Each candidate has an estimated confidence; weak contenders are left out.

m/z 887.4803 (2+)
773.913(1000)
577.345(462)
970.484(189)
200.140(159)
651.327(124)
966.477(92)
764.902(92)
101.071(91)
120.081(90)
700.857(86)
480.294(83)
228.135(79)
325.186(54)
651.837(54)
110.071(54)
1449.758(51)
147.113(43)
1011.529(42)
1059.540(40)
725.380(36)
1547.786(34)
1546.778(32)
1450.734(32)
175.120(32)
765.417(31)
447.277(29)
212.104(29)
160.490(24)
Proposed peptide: NLPPSGTVSSSGIPPHVK (prob. 90%)
PTMs: none | Explained intensity: 67% | Bonds covered: 6 of 17 | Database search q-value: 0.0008 | Taxon: Mus musculus | Stretches of unproven order: N1-L2, P4-I13, P15-H16
Assignments: y16^2 = 773.913, y5 = 577.345, a2 = 200.140, b16^2 = 764.902, y4 = 480.294, b2 = 228.135, b3 = 325.186, imm H = 110.071, y15 = 1449.758, y1 = 147.113, y15^2 = 725.380

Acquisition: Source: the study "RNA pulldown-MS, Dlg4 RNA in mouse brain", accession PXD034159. The material is from Mus musculus. The sample: material: brain lysate; extract: RNA pulldown eluate (biotin elution). enzyme=trypsin. Spectra from Q Exactive HF.